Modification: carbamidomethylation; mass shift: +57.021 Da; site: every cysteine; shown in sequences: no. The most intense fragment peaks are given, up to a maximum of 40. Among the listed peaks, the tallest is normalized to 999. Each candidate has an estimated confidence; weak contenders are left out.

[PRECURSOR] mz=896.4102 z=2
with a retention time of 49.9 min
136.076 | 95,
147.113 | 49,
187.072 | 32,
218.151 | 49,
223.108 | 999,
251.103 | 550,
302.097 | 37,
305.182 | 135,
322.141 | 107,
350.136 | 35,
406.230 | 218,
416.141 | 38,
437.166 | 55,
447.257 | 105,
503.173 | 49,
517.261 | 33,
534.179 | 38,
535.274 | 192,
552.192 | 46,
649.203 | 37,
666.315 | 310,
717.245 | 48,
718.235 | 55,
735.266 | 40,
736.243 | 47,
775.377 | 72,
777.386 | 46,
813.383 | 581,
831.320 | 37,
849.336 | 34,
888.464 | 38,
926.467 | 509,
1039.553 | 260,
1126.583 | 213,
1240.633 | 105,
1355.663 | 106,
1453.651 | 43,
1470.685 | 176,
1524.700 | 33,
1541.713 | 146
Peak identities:
136.076 immonium Y
147.113 y1
187.072 int AD
218.151 y2
223.108 a2
251.103 b2
302.097 int ADD
305.182 y3
322.141 b3
350.136 int YAD
406.230 y4
416.141 int ADDN
437.166 b4
517.261 y5-H2O
534.179 b5-H2O
535.274 y5
552.192 b5
666.315 y6
735.266 b7-H2O
736.243 b7-NH3
813.383 y7
849.336 b8-NH3
926.467 y8
1039.553 y9
1126.583 y10
1240.633 y11
1355.663 y12
1453.651 y13-NH3
1470.685 y13
1524.700 y14-NH3
1541.713 y14
Proposed peptides:
1. SYADDNSLLFMETSAK	0.99
Error: +1.4 ppm
Protein match: Ras-related protein Rab-5A (RAB5A, P20339)
Protein's organism: Homo sapiens
Measured neutral mass: 1790.806 Da

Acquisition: The sample under study is from Homo sapiens. Fragmentation used: HCD.